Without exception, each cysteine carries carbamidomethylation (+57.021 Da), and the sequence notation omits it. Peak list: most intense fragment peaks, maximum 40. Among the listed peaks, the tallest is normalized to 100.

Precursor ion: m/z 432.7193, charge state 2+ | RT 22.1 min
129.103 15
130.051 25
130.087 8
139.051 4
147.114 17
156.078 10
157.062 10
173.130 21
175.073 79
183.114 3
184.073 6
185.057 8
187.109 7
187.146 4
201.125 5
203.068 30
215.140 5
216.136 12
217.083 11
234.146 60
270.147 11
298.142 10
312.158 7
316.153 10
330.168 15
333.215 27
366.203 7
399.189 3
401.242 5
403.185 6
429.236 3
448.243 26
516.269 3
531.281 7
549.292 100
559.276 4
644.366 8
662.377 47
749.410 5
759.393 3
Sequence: DSLTDVSK [0.99]
Elemental formula: C35H61N9O16 | Calculated monoisotopic mass: 863.4236 Da | Explained intensity: 87% | Backbone bonds with an ion: 7 of 7 | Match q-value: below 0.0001 | From protein: Kinesin-like protein KIF20B isoform X1 (LOC113499871, A0A7E5W7P1) | Residues: 805-812 | Observed mass: 863.424 Da | Order taken from the database: none
Peak labels:
y1-H2O	129.103
y1-NH3	130.087
y1	147.114
internal SL-CO	173.130
a2	175.073
internal SL-H2O	183.114
b2-H2O	185.057
internal VS	187.109
internal LT-CO	187.146
internal SL	201.125
b2	203.068
internal LT	215.140
y2-H2O	216.136
internal TD	217.083
y2	234.146
b3-H2O	298.142
internal LTD-H2O	312.158
b3	316.153
internal LTD	330.168
y3	333.215
y7-H2O(2+)	366.203
b4-H2O	399.189
internal TDVS	403.185
internal LTDV	429.236
y4	448.243
y5-H2O	531.281
y5	549.292
y6-H2O	644.366
y6	662.377
y7	749.410

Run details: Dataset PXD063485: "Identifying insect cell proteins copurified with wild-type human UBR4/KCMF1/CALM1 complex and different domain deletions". The analysed material came from Trichoplusia ni. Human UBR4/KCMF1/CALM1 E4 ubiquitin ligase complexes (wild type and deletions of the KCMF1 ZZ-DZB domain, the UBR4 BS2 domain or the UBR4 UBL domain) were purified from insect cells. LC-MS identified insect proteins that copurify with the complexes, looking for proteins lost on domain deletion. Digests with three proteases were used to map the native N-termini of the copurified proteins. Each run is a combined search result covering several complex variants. Sample details: strain: High Five cells; material: purified recombinant human UBR4/KCMF1/CALM1 complex with copurified insect proteins; extract: HisTrap affinity and size-exclusion purification. Proteins were digested with trypsin. Precursors were fragmented using HCD; instrument: Orbitrap Exploris 480.